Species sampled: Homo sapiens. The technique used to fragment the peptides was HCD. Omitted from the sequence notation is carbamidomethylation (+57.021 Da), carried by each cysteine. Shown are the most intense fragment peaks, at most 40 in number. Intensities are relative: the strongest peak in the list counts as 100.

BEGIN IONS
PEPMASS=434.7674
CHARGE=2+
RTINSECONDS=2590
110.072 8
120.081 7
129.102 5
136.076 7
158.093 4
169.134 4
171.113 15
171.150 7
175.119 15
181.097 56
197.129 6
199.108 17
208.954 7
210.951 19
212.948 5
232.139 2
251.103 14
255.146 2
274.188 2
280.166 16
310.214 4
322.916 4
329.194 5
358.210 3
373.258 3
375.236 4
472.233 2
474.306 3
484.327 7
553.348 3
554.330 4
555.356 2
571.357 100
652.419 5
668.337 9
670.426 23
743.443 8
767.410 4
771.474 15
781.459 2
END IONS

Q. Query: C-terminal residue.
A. Arginine (R)

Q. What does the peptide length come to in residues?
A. 8 residues.

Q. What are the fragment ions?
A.
m/z 571.36: y5
m/z 181.10: b2-18
m/z 670.43: y6
m/z 199.11: b2
m/z 280.17: b3-18
m/z 171.11: a2
m/z 771.47: y7
m/z 175.12: y1
m/z 197.13: int(VP)
m/z 652.42: y6-18
m/z 169.13: int(VP-28)
m/z 158.09: y1-17
m/z 310.21: int(PVL)
m/z 554.33: y5-17
m/z 375.24: y3
m/z 553.35: y5-18
m/z 474.31: y4
m/z 358.21: y3-17

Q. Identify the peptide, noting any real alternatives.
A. PTVPVLSR, confident, 99%

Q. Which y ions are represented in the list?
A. y1, y3, y4, y5, y6 and y7.